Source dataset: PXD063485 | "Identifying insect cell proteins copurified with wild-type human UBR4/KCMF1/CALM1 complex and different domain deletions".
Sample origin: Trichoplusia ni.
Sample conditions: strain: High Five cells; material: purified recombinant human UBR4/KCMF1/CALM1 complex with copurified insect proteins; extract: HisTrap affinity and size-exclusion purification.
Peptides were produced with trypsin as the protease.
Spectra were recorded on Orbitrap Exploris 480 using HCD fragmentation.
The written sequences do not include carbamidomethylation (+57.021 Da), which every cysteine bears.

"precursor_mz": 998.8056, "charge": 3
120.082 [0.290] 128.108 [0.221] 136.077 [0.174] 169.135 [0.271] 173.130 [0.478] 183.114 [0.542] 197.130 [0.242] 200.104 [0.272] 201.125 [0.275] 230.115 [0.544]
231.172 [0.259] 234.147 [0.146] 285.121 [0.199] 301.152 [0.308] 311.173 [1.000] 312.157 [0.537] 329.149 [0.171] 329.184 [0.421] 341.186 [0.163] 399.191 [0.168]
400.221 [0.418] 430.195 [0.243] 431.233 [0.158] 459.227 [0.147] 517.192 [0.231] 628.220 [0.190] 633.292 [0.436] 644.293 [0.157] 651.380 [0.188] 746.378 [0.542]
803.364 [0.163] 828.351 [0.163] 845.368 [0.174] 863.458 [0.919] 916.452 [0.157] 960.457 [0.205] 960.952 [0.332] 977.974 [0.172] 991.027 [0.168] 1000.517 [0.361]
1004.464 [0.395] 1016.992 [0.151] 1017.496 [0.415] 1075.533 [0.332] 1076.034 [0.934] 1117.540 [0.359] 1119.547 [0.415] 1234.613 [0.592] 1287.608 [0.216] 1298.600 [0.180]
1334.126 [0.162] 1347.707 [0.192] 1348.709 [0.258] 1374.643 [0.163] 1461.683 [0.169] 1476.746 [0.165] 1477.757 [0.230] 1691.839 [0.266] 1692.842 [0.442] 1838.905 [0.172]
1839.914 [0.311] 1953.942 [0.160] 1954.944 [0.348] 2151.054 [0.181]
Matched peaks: 231.172 = y2, 651.380 = y5, 863.458 = y7, 1000.517 = y8, 1234.613 = y10, 1347.707 = y11, 1476.746 = y12, 1691.839 = y14, 1838.905 = y15, 1953.942 = y16, 1075.533 = y18 2+, 201.125 = b2, 329.184 = b3, 400.221 = b4, 644.293 = b6, 845.368 = b8, 183.114 = b2-H2O, 311.173 = b3-H2O, 312.157 = b3-NH3, 828.351 = b8-NH3, 173.130 = a2, 169.135 = int PV-CO, 197.130 = int PV, 200.104 = int QA, 230.115 = int TQ, 301.152 = int TQA, 329.149 = int QAE, 341.186 = int PDK, 399.191 = int SPVD, 430.195 = int TQAE, 459.227 = int PVDF, 633.292 = int PDKYE, 746.378 = int PDKYEI, 120.082 = immonium F, 136.077 = immonium Y, 1348.709 = y11 iso1, 1477.757 = y12 iso1, 1692.842 = y14 iso1, 1839.914 = y15 iso1, 1954.944 = y16 iso1
Match: VTQAEDNSPVDFSQEISFHPDKYEIV (confidence 0.99)
Modifications: none
Precursor mass error: +0.6 ppm
Bonds covered: 15 of 25
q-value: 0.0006
From protein: Coatomer subunit delta (LOC113505136, A0A7E5WRU4)
Protein positions: 480-505
Species: Trichoplusia ni
Order not fixed by the main ion series: V1-T2, E5-D6, N7-S8, P9-V10, S13-Q14, S17-F18, P20-D21, K22-E24, I25-V26